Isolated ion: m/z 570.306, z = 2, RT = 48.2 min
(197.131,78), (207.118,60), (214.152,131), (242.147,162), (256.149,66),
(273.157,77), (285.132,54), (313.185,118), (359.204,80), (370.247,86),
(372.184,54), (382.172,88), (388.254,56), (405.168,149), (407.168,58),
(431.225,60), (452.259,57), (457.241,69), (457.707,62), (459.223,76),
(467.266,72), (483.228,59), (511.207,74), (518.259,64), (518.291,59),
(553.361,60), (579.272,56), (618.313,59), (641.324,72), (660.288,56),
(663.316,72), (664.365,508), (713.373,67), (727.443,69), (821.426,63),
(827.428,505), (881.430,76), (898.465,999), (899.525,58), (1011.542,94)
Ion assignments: 388.25 y3 +QLK; 664.37 y5 +FE; 827.43 y6 +Y; 898.47 y7 +A; 1011.54 y8 +L; 242.15 b2 +(+57.02)-AL; 313.19 b3 +A; 881.43 y7-17; 214.15 a2; 382.17 internal AYF; 518.26 internal FEQL
Proposed sequence: (+57.02)-ALAYFEQLK
P(correct): 0.80
Alternative assignments: another sequence or form 0.20
Neutral mass: 1138.597 Da

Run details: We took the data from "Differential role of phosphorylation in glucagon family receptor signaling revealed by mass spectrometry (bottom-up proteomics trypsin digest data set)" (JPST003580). Origin (species): Homo sapiens. enzyme=trypsin.